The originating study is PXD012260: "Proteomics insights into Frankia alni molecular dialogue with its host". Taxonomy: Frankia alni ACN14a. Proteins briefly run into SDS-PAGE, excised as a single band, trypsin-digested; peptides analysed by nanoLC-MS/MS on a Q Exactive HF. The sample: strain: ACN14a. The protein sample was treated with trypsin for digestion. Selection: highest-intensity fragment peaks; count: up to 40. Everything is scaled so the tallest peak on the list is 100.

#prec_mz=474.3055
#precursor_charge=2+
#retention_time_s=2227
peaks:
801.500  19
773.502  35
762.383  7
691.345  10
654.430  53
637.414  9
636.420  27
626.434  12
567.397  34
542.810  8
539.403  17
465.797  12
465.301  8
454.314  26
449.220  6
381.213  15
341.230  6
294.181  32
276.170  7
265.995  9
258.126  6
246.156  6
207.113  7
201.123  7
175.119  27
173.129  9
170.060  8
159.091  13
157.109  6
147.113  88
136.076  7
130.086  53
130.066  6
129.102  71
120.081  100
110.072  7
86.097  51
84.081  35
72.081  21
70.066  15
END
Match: RAILLSFK
Estimated confidence: very high
Modifications: none | Formula: C45H78N12O10 | Precursor mass error: +0.1 ppm | Explained intensity: 80% | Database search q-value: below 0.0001
Marked peaks:
* 84.081 = imm. K-NH3
* 86.097 = imm. L/I
* 120.081 = imm. F
* 129.102 = y1-H2O
* 130.086 = y1-NH3
* 147.113 = y1
* 173.129 = internal LS-CO
* 201.123 = internal LS
* 276.170 = y2-H2O
* 294.181 = y2
* 341.230 = b3
* 381.213 = y3
* 454.314 = b4
* 465.301 = prec-H2O^2
* 465.797 = prec-NH3^2
* 539.403 = a5
* 567.397 = b5
* 626.434 = a6
* 636.420 = b6-H2O
* 654.430 = b6
* 773.502 = a7
* 801.500 = b7